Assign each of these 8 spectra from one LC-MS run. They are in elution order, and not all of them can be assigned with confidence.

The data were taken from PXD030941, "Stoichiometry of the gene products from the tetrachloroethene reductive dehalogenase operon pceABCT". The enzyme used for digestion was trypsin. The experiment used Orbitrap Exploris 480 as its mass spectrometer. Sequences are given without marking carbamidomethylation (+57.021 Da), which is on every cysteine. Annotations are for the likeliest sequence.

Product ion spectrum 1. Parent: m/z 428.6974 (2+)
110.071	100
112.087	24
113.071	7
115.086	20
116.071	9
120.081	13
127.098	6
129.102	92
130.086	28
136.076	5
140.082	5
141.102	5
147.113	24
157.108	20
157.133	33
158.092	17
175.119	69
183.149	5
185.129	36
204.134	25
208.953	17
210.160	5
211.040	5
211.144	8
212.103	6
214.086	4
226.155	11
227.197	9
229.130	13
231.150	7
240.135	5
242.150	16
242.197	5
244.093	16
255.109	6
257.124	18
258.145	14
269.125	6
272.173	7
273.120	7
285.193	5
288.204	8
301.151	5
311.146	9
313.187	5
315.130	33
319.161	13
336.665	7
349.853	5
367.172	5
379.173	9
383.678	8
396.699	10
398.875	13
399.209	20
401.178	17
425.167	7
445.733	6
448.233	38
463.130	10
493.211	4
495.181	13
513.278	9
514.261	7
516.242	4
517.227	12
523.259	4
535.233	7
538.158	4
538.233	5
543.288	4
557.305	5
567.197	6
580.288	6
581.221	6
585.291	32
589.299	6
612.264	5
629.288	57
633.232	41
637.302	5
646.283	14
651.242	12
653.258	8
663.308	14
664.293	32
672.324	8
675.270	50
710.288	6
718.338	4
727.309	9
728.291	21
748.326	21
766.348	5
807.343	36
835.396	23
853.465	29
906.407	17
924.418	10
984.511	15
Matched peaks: 147.113 (y_1), 204.134 (y_2), 319.161 (y_3), 581.221 (y_5), 728.291 (y_6), 538.233 (b_4), 653.258 (b_5), 710.288 (b_6), 129.102 (y_1-H2O), 130.086 (y_1-NH3), 301.151 (y_3-H2O), 517.227 (y_5-CH4SO), 664.293 (y_6-CH4SO), 646.283 (b_6-CH4SO), 396.699 (parent-CH4SO++), 120.081 (imm F)
Proposed sequence: KFM[Oxidation]DN[Deamidated]GK, probability 0.70; else none of these, probability 0.30

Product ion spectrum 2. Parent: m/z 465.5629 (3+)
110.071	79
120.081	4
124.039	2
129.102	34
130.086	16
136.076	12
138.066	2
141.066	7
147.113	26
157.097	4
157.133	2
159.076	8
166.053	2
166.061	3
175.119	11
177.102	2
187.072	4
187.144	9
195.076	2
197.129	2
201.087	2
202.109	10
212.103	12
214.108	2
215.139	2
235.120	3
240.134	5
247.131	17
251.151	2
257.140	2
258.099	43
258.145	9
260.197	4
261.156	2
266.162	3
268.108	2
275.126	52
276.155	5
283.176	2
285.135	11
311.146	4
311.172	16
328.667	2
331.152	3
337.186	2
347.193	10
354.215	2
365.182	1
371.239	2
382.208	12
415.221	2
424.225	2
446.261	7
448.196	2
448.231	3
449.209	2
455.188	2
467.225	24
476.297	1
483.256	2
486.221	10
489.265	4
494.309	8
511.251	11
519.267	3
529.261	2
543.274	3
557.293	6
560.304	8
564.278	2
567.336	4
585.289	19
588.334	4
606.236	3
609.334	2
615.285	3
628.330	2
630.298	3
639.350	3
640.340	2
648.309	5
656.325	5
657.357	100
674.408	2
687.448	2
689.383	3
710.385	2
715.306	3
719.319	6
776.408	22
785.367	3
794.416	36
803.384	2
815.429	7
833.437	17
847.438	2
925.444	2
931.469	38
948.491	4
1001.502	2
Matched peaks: 147.113 (y_1), 494.309 (y_4), 609.334 (y_5), 710.385 (y_6), 847.438 (y_7), 424.225 (y_7++), 948.491 (y_8), 187.072 (b_2), 129.102 (y_1-H2O), 130.086 (y_1-NH3), 266.162 (y_2-H2O), 476.297 (y_4-H2O), 415.221 (y_7-H2O++), 931.469 (y_8-NH3), 159.076 (a_2), 455.188 (internal THTD), 110.071 (imm H)
Proposed sequence: GEM[Oxidation]LTHTDPLHK, probability 0.85; else none of these, probability 0.15

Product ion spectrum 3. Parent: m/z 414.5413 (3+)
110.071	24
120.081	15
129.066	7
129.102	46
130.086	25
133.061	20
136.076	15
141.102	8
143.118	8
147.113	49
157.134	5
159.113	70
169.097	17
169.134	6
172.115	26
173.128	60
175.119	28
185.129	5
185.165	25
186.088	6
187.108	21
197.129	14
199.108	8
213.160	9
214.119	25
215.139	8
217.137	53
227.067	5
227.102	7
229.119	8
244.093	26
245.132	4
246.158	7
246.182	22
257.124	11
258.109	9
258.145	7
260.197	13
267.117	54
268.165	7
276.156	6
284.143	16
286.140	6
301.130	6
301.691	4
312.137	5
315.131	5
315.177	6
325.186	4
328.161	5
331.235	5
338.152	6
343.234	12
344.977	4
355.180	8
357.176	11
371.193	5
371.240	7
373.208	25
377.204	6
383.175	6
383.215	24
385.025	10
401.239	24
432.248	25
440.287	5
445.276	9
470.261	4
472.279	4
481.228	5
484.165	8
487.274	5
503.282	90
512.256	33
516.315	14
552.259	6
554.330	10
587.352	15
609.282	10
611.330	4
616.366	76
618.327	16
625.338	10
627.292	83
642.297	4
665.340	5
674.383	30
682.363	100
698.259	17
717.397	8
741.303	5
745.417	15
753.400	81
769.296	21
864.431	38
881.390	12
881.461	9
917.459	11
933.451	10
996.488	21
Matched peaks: 175.119 (y_1), 246.158 (y_2), 383.215 (y_3), 512.256 (y_4), 625.338 (y_5), 682.363 (y_6), 753.400 (y_7), 377.204 (y_7++), 881.461 (y_8), 996.488 (y_9), 245.132 (b_2), 665.340 (y_6-NH3), 864.431 (y_8-NH3), 217.137 (a_2), 257.124 (internal QAG), 315.131 (internal DQA), 357.176 (internal LDQ), 371.193 (internal AGLE), 110.071 (imm H)
Proposed sequence: MLDQAGLEHAR via the M+1 peak, probability 0.99

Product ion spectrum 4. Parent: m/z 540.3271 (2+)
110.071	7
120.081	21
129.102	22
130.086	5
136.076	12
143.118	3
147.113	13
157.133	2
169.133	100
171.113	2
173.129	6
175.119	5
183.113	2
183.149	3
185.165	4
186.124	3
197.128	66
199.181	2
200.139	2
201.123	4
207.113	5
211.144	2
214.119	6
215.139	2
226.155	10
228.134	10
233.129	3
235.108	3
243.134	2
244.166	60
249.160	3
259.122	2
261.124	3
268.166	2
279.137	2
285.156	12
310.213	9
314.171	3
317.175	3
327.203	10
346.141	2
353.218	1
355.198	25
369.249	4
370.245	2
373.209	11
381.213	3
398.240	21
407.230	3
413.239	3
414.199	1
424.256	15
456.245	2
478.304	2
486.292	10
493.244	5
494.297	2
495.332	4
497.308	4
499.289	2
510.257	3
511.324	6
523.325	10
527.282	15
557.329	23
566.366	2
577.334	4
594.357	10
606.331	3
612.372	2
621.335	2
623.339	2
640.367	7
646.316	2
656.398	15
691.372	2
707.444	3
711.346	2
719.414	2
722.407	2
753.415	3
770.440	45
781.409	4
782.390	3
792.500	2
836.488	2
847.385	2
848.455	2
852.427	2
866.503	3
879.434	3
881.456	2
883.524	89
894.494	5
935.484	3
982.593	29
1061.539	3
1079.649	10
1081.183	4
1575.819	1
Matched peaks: 147.113 (y_1), 244.166 (y_2), 373.209 (y_3), 486.292 (y_4), 557.329 (y_5), 656.398 (y_6), 770.440 (y_7), 883.524 (y_8), 982.593 (y_9), 197.128 (b_2), 310.213 (b_3), 424.256 (b_4), 523.325 (b_5), 594.357 (b_6), 707.444 (b_7), 836.488 (b_8), 129.102 (y_1-H2O), 130.086 (y_1-NH3), 226.155 (y_2-H2O), 355.198 (y_3-H2O), 753.415 (y_7-NH3), 866.503 (y_8-NH3), 407.230 (b_4-NH3), 577.334 (b_6-NH3), 169.133 (a_2), 495.332 (a_5), 566.366 (a_6), 1079.649 (parent), 143.118 (internal VA-CO), 171.113 (internal VA), 186.124 (internal NV-CO), 200.139 (internal IN-CO), 214.119 (internal NV), 215.139 (internal IE-CO), 228.134 (internal IN), 243.134 (internal IE), 285.156 (internal NVA), 314.171 (internal AIE), 327.203 (internal VIN), 398.240 (internal INVA), 413.239 (internal VAIE)
Proposed sequence: PVINVAIEPK, probability 0.99

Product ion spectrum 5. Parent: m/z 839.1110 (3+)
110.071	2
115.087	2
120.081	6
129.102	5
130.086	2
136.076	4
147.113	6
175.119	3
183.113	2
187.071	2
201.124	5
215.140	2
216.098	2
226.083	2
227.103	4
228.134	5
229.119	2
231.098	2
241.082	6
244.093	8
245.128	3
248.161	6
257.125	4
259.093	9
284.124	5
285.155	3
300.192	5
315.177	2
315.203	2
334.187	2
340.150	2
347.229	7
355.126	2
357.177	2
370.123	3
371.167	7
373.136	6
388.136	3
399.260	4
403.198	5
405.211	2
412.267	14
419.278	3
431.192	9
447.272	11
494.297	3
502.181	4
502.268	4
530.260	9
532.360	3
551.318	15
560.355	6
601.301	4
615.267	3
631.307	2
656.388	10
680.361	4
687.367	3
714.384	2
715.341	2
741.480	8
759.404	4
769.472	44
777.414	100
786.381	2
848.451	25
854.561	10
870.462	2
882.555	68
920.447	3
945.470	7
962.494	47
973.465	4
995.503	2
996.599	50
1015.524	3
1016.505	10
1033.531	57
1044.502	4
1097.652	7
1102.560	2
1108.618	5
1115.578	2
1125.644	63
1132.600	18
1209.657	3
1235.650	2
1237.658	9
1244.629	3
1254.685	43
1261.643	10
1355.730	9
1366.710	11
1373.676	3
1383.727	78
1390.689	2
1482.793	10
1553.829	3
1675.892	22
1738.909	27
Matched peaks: 147.113 (y_1), 248.161 (y_2), 347.229 (y_3), 494.297 (y_4), 551.318 (y_5), 680.361 (y_6), 777.414 (y_7), 848.451 (y_8), 962.494 (y_9), 1033.531 (y_10), 1132.600 (y_11), 1261.643 (y_12), 1390.689 (y_13), 412.267 (b_4), 656.388 (b_6), 769.472 (b_7), 882.555 (b_8), 996.599 (b_9), 1125.644 (b_10), 1254.685 (b_11), 1383.727 (b_12), 1482.793 (b_13), 1553.829 (b_14), 1738.909 (b_16), 129.102 (y_1-H2O), 130.086 (y_1-NH3), 759.404 (y_7-H2O), 945.470 (y_9-NH3), 1015.524 (y_10-H2O), 1016.505 (y_10-NH3), 1115.578 (y_11-NH3), 1108.618 (b_10-NH3), 1237.658 (b_11-NH3), 1366.710 (b_12-NH3), 115.087 (a_2), 741.480 (a_7), 854.561 (a_8), 1097.652 (a_10), 1355.730 (a_12), 183.113 (internal VT-H2O), 187.071 (internal EG), 201.124 (internal VT), 216.098 (internal NE-CO), 226.083 (internal NE-H2O), 227.103 (internal PE), 228.134 (internal LN), 229.119 (internal EV), 231.098 (internal EE-CO), 241.082 (internal EE-H2O), 244.093 (internal NE), 245.128 (internal PF), 257.125 (internal ANA), 259.093 (internal EE), 284.124 (internal PEG), 285.155 (internal VAN), 355.126 (internal NEE-H2O), 357.177 (internal LNE), 370.123 (internal EEE-H2O), 373.136 (internal NEE), 388.136 (internal EEE), 405.211 (internal GFVT), 431.192 (internal PEGF), 502.181 (internal NEEE), 530.260 (internal PEGFV), 631.307 (internal PEGFVT), 714.384 (internal PFLLNE), 120.081 (imm F)
Proposed sequence: AAIRPFLLNEEEVANAPEGFVTK, probability 0.99

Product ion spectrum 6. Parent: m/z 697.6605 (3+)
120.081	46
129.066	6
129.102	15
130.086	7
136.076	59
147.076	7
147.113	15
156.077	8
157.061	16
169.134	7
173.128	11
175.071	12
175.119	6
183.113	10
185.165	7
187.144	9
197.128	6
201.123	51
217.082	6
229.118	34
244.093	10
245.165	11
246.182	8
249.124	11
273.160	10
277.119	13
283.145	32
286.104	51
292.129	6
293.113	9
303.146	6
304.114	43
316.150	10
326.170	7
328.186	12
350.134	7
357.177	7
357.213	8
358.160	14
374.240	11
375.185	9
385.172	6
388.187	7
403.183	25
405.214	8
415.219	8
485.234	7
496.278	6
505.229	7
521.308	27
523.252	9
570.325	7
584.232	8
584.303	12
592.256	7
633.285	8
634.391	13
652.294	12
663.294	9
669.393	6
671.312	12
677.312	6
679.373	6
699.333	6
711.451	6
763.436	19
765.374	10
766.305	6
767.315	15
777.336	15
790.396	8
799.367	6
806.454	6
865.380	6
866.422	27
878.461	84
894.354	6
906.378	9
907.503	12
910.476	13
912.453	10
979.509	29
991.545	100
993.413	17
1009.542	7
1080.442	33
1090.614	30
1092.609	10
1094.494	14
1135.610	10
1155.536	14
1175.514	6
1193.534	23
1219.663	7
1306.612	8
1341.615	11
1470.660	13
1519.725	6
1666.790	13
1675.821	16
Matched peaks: 175.119 (y_1), 671.312 (y_5), 799.367 (y_6), 912.453 (y_7), 1155.536 (y_10), 1341.615 (y_11), 1470.660 (y_12), 1666.790 (y_14), 277.119 (b_2), 249.124 (a_2), 120.081 (imm F)
Proposed sequence: FEFPVEWGADLQTEHER via the M+1 peak, probability 0.90

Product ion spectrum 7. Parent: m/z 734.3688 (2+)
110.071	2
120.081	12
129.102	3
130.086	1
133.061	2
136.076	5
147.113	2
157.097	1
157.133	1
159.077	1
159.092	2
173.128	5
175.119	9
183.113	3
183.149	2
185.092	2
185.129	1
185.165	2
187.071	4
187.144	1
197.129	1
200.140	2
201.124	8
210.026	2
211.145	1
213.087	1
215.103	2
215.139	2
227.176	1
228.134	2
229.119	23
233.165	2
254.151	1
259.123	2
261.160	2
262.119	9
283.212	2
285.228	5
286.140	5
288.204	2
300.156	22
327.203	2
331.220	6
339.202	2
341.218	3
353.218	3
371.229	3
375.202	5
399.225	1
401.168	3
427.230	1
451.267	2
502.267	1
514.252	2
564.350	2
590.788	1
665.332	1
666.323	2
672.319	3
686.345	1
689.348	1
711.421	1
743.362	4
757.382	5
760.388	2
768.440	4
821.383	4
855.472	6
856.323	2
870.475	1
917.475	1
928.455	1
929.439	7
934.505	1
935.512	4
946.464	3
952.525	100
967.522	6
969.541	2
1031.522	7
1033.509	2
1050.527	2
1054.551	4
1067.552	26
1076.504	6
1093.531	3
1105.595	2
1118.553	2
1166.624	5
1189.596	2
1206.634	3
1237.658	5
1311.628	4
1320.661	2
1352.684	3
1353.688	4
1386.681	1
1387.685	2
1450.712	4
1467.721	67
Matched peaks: 175.119 (y_1), 331.220 (y_2), 689.348 (y_5), 760.388 (y_6), 946.464 (y_7), 1093.531 (y_8), 1320.661 (y_10), 262.119 (b_2), 375.202 (b_3), 672.319 (y_5-NH3), 743.362 (y_6-NH3), 928.455 (y_7-H2O), 929.439 (y_7-NH3), 1076.504 (y_8-NH3), 1189.596 (y_9-NH3), 1467.721 (parent), 120.081 (imm F), 159.092 (imm W)
Proposed sequence: FNLFWAGWDRR, probability 0.99

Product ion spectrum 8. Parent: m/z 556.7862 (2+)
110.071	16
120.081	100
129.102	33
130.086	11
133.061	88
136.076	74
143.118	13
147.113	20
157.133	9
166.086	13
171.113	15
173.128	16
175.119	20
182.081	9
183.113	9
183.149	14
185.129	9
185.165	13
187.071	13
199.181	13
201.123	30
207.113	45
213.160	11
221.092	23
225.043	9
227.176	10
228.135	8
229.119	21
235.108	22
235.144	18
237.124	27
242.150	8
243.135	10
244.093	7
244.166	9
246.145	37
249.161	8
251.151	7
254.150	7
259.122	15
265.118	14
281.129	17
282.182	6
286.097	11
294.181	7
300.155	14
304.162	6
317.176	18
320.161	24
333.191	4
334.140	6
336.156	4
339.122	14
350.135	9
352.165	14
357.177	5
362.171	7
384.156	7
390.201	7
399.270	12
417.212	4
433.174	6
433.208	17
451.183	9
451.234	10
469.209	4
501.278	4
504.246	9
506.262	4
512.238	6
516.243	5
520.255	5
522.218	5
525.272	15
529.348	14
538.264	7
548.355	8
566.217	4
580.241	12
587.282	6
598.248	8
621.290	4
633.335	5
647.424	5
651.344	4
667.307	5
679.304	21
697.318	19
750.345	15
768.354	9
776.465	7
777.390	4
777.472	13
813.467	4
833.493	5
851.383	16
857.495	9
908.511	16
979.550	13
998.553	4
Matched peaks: 133.061 (y_1), 246.145 (y_2), 265.118 (b_2), 336.156 (b_3), 451.183 (b_4), 598.248 (b_5), 697.318 (b_6), 768.354 (b_7), 228.135 (y_2-H2O), 229.119 (y_2-NH3), 433.174 (b_4-H2O), 580.241 (b_5-H2O), 679.304 (b_6-H2O), 750.345 (b_7-H2O), 237.124 (a_2), 334.140 (internal ADF), 350.135 (internal YAD), 362.171 (internal DFV), 433.208 (internal ADFV), 120.081 (imm F), 136.076 (imm Y)
Proposed sequence: TYADFVAVLN, probability 0.99